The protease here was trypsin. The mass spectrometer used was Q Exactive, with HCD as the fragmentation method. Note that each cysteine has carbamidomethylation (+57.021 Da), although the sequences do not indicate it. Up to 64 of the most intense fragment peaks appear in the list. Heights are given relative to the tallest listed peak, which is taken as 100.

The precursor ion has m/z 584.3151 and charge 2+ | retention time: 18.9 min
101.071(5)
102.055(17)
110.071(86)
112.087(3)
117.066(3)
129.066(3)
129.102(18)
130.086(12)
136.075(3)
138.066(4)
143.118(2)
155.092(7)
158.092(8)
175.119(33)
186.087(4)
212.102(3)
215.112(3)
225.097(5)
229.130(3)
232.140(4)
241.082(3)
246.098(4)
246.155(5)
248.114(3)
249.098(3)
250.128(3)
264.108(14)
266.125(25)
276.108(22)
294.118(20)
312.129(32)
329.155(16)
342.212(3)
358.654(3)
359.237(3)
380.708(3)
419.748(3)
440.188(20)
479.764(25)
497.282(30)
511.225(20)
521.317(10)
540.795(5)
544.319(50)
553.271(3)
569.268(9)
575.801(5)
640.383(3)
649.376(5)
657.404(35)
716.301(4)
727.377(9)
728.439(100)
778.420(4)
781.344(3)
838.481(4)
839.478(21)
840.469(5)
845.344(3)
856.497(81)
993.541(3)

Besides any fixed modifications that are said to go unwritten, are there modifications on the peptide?
No, nothing to report.

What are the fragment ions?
[(101.071, "Q immonium"), (110.071, "H immonium"), (112.087, "R-NH3 immonium"), (158.092, "y1-NH3+"), (175.119, "y1+"), (186.087, "internal-GQ"), (225.097, "internal-SH"), (229.130, "y2-NH3+"), (246.155, "y2+"), (266.125, "internal-HQ"), (294.118, "b3-H2O+"), (312.129, "b3+"), (342.212, "y3-NH3+"), (359.237, "y3+"), (440.188, "b4+"), (497.282, "y9++"), (511.225, "b5+"), (540.795, "y10++"), (544.319, "y5+"), (575.801, "precursor-NH3++"), (640.383, "y6-NH3+"), (657.404, "y6+"), (728.439, "y7+"), (839.478, "y8-NH3+"), (856.497, "y8+")]

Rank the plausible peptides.
1) SSHQAIGQLAR (99%)

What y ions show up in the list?
y1, y2, y3, y5, y6, y7, y8, y9 and y10.

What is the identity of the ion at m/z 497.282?
m/z 497.282 is due to y9++, that is, the last 9 residues (HQAIGQLAR), charge 2+.

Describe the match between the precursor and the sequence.
The theoretical m/z is 584.3151, which gives an error of 0.0 ppm.